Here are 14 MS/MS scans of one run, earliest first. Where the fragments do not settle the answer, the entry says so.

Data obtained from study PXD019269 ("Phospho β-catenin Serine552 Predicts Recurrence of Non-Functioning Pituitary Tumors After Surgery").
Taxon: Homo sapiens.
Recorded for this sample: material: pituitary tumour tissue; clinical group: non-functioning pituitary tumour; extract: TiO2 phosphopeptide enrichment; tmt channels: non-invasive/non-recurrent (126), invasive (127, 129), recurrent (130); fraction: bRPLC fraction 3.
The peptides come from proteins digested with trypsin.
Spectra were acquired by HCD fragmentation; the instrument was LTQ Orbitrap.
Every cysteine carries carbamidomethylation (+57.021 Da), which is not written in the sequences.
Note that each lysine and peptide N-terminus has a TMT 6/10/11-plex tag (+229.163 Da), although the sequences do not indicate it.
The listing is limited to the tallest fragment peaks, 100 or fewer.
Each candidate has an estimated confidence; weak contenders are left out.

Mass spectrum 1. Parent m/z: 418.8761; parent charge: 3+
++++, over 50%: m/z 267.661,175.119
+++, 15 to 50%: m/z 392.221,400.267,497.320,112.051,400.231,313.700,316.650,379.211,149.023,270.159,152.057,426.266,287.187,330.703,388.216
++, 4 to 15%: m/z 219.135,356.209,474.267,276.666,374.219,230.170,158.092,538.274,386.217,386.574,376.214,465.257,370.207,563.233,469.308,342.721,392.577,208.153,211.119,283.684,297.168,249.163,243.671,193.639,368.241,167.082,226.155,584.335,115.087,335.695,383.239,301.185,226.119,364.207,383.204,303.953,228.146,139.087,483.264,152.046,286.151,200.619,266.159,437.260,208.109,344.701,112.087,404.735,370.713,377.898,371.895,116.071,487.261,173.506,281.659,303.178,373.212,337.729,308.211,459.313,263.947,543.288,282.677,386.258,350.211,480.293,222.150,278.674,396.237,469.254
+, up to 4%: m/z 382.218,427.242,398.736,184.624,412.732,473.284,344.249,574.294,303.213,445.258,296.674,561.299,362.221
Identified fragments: {"y1": 175.119, "y2": 303.178, "y3": 400.231, "y3++": 200.619, "y4": 487.261, "b1++": 193.639, "b2++": 222.150, "b4++": 301.185, "y1-NH3": 158.092, "y2-NH3": 286.151, "y3-H2O": 382.218, "y3-NH3": 383.204, "y4-H2O": 469.254, "b2-NH3": 426.266, "b4-NH3": 584.335, "b5-H3PO4++": 335.695, "b6-H3PO4++": 379.211, "prec-H3PO4+++": 386.217, "imm. R-NH3": 112.087, "cleaved tag": 230.170}
Peptide: RGASS(+79.97)SPQR
Confidence in the match: 0.45
Other possibilities: RGASSS(+79.97)PQR, 0.30; RGAS(+79.97)SSPQR, 0.25
Taxon: Homo sapiens

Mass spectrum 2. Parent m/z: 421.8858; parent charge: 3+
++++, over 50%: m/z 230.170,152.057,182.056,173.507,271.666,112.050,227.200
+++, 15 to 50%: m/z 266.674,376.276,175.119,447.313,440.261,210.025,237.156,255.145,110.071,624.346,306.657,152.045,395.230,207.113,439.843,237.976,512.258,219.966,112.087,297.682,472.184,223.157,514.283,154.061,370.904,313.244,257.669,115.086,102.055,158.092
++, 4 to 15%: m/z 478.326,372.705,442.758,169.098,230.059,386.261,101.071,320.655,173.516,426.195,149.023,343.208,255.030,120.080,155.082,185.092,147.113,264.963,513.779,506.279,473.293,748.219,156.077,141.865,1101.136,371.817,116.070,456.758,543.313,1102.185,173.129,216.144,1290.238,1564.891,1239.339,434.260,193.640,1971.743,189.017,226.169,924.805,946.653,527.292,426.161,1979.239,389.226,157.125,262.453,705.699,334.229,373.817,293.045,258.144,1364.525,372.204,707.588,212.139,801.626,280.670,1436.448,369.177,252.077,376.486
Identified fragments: {"y1": 175.119, "y3": 343.208, "y4": 440.261, "y5": 527.292, "y6": 624.346, "b2++": 237.156, "b3++": 320.655, "b4++": 369.177, "y1-NH3": 158.092, "y2-NH3": 255.145, "b3-H3PO4++": 271.666, "prec-H3PO4+++": 389.226, "imm. R-NH3": 112.087, "cleaved tag": 230.170}
Peptide: SRS(+79.97)PSPAPR
Confidence in the match: 0.95
Mods: phosphorylation on S3; Taxon: Homo sapiens

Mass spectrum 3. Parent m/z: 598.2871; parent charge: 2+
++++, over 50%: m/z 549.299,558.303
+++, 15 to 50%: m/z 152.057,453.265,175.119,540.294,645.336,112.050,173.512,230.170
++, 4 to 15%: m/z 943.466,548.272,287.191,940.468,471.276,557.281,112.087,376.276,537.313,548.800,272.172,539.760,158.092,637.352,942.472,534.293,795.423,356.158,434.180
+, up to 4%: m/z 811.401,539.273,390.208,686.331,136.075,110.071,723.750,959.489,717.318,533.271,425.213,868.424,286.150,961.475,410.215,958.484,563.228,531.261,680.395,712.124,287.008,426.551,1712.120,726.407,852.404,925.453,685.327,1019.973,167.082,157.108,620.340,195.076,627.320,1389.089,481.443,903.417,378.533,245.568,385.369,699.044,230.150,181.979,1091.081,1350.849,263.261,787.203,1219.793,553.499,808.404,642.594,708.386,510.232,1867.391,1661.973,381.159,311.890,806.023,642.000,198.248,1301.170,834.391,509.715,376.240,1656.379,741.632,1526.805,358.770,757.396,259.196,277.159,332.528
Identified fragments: {"y1": 175.119, "y3": 390.208, "y5": 548.272, "y6": 645.336, "b1": 287.191, "y1-H2O": 157.108, "y1-NH3": 158.092, "y2-NH3": 286.150, "y6-H2O": 627.320, "y8-H3PO4": 811.401, "b3-H3PO4": 453.265, "b5-H3PO4": 637.352, "b5-H2O": 717.318, "b6-H3PO4": 708.386, "b7-H3PO4": 795.423, "a1": 259.196, "prec-H3PO4++": 549.299, "imm. R-NH3": 112.087, "cleaved tag": 230.170}
Peptide: GPS(+79.97)PSASQR
Confidence in the match: 0.98
Mods: phosphorylation on S3; Taxon: Homo sapiens

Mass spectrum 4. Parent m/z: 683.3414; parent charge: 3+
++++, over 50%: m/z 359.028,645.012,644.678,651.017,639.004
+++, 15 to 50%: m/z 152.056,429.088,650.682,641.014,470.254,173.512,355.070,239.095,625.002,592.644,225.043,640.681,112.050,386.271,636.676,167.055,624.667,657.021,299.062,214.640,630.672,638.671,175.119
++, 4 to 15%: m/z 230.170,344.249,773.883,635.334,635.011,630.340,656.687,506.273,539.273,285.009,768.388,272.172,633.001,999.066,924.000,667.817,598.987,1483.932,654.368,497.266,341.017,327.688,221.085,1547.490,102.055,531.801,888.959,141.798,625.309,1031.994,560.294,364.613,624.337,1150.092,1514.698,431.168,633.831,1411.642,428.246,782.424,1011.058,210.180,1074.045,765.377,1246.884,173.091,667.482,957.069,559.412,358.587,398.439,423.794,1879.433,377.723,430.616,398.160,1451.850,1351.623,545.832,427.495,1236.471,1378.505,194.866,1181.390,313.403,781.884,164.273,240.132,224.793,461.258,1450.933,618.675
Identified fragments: {"y1": 175.119, "y2": 272.172, "y3++": 214.640, "y5": 654.368, "y5++": 327.688, "y8++": 470.254, "b1": 386.271, "b5++": 377.723, "b6++": 428.246, "b8-H3PO4++": 506.273, "prec-H3PO4+++": 650.682, "imm. E": 102.055, "cleaved tag": 230.170, "prec-H3PO4+++ isotope": 651.017}
Peptide: RPAEATSS(+79.97)PTSPERPR
Confidence in the match: 0.75
Other possibilities: RPAEATS(+79.97)SPTSPERPR, 0.10; another sequence or form, 0.15
Taxon: Homo sapiens

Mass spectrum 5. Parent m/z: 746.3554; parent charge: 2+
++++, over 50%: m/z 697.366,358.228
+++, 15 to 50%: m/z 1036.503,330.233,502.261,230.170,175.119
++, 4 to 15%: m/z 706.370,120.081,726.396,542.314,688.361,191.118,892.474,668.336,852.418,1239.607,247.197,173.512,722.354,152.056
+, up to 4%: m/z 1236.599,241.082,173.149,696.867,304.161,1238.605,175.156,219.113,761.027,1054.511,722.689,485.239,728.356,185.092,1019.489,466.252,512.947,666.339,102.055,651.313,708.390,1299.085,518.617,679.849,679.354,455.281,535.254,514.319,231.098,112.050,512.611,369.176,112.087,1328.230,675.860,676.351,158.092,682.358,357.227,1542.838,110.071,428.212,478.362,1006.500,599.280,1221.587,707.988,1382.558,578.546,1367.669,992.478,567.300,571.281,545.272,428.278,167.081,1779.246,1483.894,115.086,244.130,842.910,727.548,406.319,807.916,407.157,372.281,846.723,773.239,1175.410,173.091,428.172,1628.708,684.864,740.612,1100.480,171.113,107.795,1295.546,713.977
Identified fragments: {"y1": 175.119, "y2": 304.161, "y4": 502.261, "b1": 358.228, "b2": 455.281, "b3": 542.314, "b5": 726.396, "y1-NH3": 158.092, "y4-NH3": 485.239, "y5-H3PO4": 571.281, "y6-H3PO4": 668.336, "y8-H3PO4": 852.418, "y10-H3PO4": 1036.503, "b5-H2O": 708.390, "b7-H3PO4": 892.474, "a1": 330.233, "a3": 514.319, "prec-H3PO4++": 697.366, "int(PS-H2O)": 167.081, "int(PS)": 185.092, "int(TE)": 231.098, "int(PSPS)": 369.176, "imm. E": 102.055, "imm. R-NH3": 112.087, "cleaved tag": 230.170}
Peptide: QPSPSPS(+79.97)PTER
Confidence in the match: 0.99
Mods: phosphorylation on S7; Taxon: Homo sapiens

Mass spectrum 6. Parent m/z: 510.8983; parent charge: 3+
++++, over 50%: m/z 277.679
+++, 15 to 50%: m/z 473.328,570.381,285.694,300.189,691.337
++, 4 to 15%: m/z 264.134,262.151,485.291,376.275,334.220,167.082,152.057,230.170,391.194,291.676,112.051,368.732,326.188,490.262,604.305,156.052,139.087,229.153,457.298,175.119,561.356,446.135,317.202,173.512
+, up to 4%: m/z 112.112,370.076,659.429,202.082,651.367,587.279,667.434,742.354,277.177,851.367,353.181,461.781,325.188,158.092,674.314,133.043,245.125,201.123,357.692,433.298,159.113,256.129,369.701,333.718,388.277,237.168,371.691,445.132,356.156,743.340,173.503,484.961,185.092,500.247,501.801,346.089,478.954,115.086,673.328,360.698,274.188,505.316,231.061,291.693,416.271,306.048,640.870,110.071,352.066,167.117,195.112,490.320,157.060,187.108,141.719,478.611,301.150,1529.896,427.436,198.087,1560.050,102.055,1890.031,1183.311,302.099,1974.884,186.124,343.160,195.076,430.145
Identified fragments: {"y1": 175.119, "y2": 262.151, "y3": 391.194, "y4": 490.262, "y5": 604.305, "y6": 691.337, "y7": 851.367, "b1": 317.202, "b2": 416.271, "y1-NH3": 158.092, "y2-NH3": 245.125, "y5-NH3": 587.279, "y6-H2O": 673.328, "y6-NH3": 674.314, "b3-H3PO4": 485.291, "a2": 388.277, "imm. E": 102.055, "imm. C(cam)": 133.043, "cleaved tag": 230.170}
Peptide: SVS(+79.97)PCSNVESR
Confidence in the match: 0.99
Mods: phosphorylation on S3; Taxon: Homo sapiens

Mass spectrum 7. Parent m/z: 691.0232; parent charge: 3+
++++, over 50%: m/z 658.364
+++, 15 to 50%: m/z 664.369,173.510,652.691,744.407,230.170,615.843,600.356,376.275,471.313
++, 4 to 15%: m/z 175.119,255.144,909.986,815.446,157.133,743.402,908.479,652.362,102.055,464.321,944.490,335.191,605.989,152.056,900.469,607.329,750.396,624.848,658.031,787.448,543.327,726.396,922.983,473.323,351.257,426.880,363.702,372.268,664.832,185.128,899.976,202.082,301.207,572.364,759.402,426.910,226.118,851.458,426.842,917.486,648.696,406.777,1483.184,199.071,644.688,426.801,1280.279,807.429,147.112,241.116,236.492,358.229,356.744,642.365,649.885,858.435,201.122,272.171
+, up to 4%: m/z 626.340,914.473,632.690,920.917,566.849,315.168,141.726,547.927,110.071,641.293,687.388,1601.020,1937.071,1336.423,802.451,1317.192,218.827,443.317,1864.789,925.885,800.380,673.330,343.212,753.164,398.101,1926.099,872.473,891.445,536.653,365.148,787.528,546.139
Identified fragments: {"y1": 175.119, "y2": 272.171, "y3": 343.212, "y5": 543.327, "y7": 743.402, "y8": 858.435, "b2++": 372.268, "b6++": 607.329, "b7++": 664.832, "y2-NH3": 255.144, "b3-H3PO4++": 406.777, "b7-H3PO4++": 615.843, "b10-H3PO4++": 759.402, "b12-H3PO4++": 851.458, "b12-H2O++": 891.445, "b13-H3PO4++": 899.976, "prec-H3PO4+++": 658.364, "imm. E": 102.055, "cleaved tag": 230.170}
Peptide: KRS(+79.97)SSEDAESLAPR
Confidence in the match: 0.80
Other possibilities: KRSSS(+79.97)EDAESLAPR, 0.10; KRSS(+79.97)SEDAESLAPR, 0.10
Taxon: Homo sapiens

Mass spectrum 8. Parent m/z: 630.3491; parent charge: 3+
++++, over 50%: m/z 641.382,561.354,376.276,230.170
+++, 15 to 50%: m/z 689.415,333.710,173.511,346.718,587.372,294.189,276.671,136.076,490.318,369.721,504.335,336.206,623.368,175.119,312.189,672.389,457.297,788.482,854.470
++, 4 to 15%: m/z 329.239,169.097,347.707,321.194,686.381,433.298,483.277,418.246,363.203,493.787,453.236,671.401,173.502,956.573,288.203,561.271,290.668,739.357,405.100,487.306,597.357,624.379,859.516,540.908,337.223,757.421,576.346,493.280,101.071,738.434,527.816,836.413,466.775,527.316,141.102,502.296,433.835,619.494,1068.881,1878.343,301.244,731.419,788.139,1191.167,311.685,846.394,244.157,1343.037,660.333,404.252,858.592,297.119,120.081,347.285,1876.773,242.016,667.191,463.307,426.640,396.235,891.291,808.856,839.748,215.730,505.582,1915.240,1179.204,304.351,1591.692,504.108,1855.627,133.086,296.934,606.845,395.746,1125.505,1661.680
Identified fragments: {"y1": 376.276, "y2": 504.335, "y3": 561.354, "y4": 689.415, "y5": 788.482, "y6": 859.516, "y7": 956.573, "y8++": 527.316, "b1": 329.239, "b2": 457.297, "b4": 739.357, "b5": 836.413, "y2-NH3": 487.306, "y2-NH3++": 244.157, "y4-H2O": 671.401, "y4-NH3": 672.389, "b4-H3PO4": 641.382, "b5-H3PO4": 738.434, "a1": 301.244, "int(PPPA)": 363.203, "int(PPAVQ)": 493.280, "imm. Q": 101.071, "cleaved tag": 230.170, "y8++ isotope": 527.816}
Peptide: VQT(+79.97)TPPPAVQGQK
Confidence in the match: 0.60
Other possibilities: VQTT(+79.97)PPPAVQGQK, 0.40
Taxon: Homo sapiens

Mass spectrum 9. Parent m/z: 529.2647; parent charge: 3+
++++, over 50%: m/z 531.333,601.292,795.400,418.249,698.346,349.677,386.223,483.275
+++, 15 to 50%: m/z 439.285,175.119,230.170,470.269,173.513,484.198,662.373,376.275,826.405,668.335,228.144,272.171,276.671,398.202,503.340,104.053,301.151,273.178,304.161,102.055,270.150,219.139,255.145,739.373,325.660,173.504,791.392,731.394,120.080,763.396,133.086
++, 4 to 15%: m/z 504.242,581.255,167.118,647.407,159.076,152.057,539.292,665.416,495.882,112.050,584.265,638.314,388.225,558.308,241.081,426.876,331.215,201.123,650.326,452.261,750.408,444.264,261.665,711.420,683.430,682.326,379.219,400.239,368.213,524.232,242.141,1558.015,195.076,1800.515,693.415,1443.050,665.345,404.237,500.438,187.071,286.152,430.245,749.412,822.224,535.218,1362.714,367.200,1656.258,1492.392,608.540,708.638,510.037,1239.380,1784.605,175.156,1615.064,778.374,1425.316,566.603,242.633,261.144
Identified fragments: {"y1": 175.119, "y2": 304.161, "y4": 504.242, "y5": 601.292, "y5++": 301.151, "y6": 698.346, "y6++": 349.677, "y7": 795.400, "y7++": 398.202, "b2": 484.198, "b3": 581.255, "b5": 791.392, "y2-H2O": 286.152, "y5-NH3": 584.265, "y7-NH3": 778.374, "b2-H3PO4": 386.223, "b3-H3PO4": 483.275, "b5-H3PO4": 693.415, "a5": 763.396, "int(PPAEE)": 524.232, "imm. E": 102.055, "cleaved tag": 230.170}
Peptide: SS(+79.97)PPLPPPAEER
Confidence in the match: 0.75
Other possibilities: S(+79.97)SPPLPPPAEER, 0.25
Taxon: Homo sapiens

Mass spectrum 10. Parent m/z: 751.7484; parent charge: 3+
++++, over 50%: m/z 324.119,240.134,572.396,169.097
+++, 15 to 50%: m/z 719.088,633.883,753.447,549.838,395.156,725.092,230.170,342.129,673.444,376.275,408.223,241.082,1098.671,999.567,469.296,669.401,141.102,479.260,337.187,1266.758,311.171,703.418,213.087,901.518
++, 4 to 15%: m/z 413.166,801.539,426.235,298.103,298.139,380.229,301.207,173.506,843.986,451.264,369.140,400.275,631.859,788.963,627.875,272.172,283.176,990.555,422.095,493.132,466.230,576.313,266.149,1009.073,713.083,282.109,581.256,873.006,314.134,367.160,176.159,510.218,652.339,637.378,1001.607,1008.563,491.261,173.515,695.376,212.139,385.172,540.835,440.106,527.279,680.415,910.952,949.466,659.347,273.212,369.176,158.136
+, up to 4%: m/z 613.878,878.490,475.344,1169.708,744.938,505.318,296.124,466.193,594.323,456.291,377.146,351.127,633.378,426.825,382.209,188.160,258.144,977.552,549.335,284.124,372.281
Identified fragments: {"y1": 376.275, "y2": 505.318, "y4": 703.418, "y6": 901.518, "y6++": 451.264, "y8++": 680.415, "y9++": 744.938, "y11++": 843.986, "b1": 301.207, "b2": 400.275, "y12-H3PO4++": 878.490, "b3-H3PO4": 469.296, "b8-H3PO4++": 627.875, "a1": 273.212, "a2": 372.281, "prec-H3PO4+++": 719.088, "cleaved tag": 230.170}
Peptide: AVS(+79.97)PTETKPTPTEK
Confidence in the match: 0.90
Mods: phosphorylation on S3; Taxon: Homo sapiens

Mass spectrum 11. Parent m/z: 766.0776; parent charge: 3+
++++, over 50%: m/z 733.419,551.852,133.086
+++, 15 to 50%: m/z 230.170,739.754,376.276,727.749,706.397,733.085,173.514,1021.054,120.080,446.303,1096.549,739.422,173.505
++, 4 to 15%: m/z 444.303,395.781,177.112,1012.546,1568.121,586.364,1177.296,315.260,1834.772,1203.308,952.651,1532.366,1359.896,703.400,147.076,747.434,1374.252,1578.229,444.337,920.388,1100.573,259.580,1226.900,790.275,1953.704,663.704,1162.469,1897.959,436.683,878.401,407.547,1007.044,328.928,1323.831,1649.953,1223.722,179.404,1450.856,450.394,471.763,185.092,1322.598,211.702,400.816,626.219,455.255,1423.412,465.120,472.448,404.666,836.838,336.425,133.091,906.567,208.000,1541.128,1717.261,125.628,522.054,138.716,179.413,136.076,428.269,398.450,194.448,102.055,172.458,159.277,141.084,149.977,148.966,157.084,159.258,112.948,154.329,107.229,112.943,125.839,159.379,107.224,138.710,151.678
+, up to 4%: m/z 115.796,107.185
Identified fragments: {"y1": 376.276, "y3++": 395.781, "y4++": 446.303, "y6++": 551.852, "b2": 444.303, "b4": 706.397, "y7-H3PO4++": 586.364, "b8-H3PO4": 1096.549, "a1": 315.260, "prec-H3PO4+++": 733.419, "imm. F": 120.080, "cleaved tag": 230.170}
Peptide: LTFDSSFS(+79.97)PNTGKK
Confidence in the match: 0.85
Other possibilities: LTFDS(+79.97)SFSPNTGKK, 0.05
Mods: phosphorylation on S8; Taxon: Homo sapiens

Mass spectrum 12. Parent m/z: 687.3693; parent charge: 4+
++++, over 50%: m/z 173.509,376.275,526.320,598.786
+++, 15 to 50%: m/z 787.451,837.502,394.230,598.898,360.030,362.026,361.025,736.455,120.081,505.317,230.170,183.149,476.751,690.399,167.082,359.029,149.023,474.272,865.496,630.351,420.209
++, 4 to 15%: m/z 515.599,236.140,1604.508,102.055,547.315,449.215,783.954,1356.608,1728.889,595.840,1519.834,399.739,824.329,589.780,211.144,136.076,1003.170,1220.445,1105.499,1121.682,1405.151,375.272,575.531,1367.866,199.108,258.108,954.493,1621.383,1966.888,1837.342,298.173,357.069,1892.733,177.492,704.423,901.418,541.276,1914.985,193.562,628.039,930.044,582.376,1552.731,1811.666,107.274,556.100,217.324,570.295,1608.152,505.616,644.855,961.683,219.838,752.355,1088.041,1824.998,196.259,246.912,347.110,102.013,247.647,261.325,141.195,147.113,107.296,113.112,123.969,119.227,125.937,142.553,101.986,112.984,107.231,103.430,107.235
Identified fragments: {"y1": 376.275, "y2": 505.317, "y4": 690.399, "y5": 787.451, "y5++": 394.230, "b4": 526.320, "b6": 736.455, "b7": 837.502, "imm. E": 102.055, "cleaved tag": 230.170}
Peptide: GPAAPLTPGPQS(+79.97)PPTPLAPGQEK
Confidence in the match: 0.60
Other possibilities: GPAAPLTPGPQSPPT(+79.97)PLAPGQEK, 0.25
Taxon: Homo sapiens

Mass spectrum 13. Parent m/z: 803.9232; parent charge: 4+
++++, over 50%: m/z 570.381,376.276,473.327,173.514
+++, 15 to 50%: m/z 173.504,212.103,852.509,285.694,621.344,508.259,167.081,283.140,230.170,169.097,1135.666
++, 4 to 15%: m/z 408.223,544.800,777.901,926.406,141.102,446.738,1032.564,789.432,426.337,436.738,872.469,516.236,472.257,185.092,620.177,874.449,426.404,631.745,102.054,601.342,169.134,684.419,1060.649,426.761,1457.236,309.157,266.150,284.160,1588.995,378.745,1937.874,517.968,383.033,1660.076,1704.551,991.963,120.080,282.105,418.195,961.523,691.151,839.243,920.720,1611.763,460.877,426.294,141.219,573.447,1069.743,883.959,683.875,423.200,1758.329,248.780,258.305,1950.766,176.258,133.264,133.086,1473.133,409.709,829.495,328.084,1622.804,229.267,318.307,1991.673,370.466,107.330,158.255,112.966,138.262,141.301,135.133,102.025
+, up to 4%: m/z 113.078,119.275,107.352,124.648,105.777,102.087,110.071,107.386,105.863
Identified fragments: {"y1": 376.276, "y2": 473.327, "y3": 570.381, "y3++": 285.694, "y4": 684.419, "y6": 852.509, "y6++": 426.761, "y9": 1135.666, "b2": 508.259, "b3": 621.344, "b5": 789.432, "b7": 961.523, "b8": 1032.564, "b6-H2O": 872.469, "int(VPS-H2O)": 266.150, "int(PAN)": 283.140, "int(VPS)": 284.160, "int(PNP)": 309.157, "int(PNPV)": 408.223, "cleaved tag": 230.170}
Peptide: YDIPATAATATS(+79.97)PTPNPVPSVPANPPK
Confidence in the match: 0.45
Other possibilities: YDIPATAATATSPT(+79.97)PNPVPSVPANPPK, 0.20; YDIPATAAT(+79.97)ATSPTPNPVPSVPANPPK, 0.10; YDIPAT(+79.97)AATATSPTPNPVPSVPANPPK, 0.05; another sequence or form, 0.20
Taxon: Homo sapiens

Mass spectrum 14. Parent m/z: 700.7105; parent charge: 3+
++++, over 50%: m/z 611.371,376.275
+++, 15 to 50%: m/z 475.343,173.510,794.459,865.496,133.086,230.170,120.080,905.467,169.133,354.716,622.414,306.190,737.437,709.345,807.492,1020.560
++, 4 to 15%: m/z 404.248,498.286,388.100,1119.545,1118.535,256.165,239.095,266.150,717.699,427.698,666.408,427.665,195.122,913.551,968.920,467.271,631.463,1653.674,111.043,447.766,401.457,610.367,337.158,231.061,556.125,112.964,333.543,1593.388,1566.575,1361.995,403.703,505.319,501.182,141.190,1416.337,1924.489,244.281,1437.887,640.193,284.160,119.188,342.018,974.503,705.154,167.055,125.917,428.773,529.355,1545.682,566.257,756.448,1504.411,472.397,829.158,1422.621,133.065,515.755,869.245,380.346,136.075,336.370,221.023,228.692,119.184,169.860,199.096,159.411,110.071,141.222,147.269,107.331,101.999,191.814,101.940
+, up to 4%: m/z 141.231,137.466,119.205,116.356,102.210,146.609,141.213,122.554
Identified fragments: {"y1": 376.275, "y2": 475.343, "y3": 622.414, "y4": 737.437, "y5": 794.459, "y6": 865.496, "b4": 709.345, "b6": 905.467, "b3-H3PO4": 498.286, "b4-H3PO4": 611.371, "b6-H3PO4": 807.492, "b9-H2O": 1118.535, "int(PVS-H2O)": 266.150, "int(PVS)": 284.160, "imm. F": 120.080, "cleaved tag": 230.170, "b9-H2O isotope": 1119.545}
Peptide: QAS(+79.97)LPVSGSVAGDFVK
Confidence in the match: 0.99
Mods: phosphorylation on S3; Taxon: Homo sapiens